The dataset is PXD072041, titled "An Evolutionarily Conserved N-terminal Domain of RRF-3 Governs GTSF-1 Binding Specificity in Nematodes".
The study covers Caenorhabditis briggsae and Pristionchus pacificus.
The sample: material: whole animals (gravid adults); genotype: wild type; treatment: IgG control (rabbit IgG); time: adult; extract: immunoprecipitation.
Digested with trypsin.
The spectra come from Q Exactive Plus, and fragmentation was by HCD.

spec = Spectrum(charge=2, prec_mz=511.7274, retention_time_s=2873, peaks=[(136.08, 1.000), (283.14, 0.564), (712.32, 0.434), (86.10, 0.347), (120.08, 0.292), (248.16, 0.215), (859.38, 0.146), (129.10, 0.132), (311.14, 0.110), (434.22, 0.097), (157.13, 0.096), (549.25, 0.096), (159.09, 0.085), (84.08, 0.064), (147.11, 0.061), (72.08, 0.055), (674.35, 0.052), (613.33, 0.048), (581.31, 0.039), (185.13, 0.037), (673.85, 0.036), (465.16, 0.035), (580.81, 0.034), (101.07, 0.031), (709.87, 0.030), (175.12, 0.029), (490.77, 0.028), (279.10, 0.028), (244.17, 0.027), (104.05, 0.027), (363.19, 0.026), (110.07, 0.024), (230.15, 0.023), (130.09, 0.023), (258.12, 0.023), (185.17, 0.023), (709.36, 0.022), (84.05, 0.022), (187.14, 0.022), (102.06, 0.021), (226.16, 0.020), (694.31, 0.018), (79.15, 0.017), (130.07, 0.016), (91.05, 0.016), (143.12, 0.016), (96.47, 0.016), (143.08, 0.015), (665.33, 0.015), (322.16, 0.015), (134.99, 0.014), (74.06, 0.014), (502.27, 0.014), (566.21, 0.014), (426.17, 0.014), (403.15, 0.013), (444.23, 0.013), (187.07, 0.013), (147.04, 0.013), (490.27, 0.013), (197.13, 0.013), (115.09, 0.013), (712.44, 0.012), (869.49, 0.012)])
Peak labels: T immonium (74.06) | K-NH3 immonium (84.08) | F immonium (120.08) | y1-H2O+ (129.10) | y1-NH3+ (130.09) | Y immonium (136.08) | y1+ (147.11) | internal DA (187.07) | y2-H2O+ (230.15) | y2+ (248.16) | internal YD (279.10) | a2+ (283.14) | b2+ (311.14) | y3+ (363.19) | internal DADT (403.15) | internal FYD (426.17) | y4+ (434.22) | internal YDAD (465.16) | y5+ (549.25) | y6-H2O+ (694.31) | y6+ (712.32) | y7+ (859.38)
Best hit: YFYDADTK, probability 0.99
Mods: none
Elemental formula: C48H63N9O16
Error: +0.9 ppm
Intensity explained: 70%
From protein: Mig-6 (WBGene00097611, A0A2A6CGP6)
Protein positions: 1140-1147
Organism: Pristionchus pacificus
Residues whose order the peaks leave open: none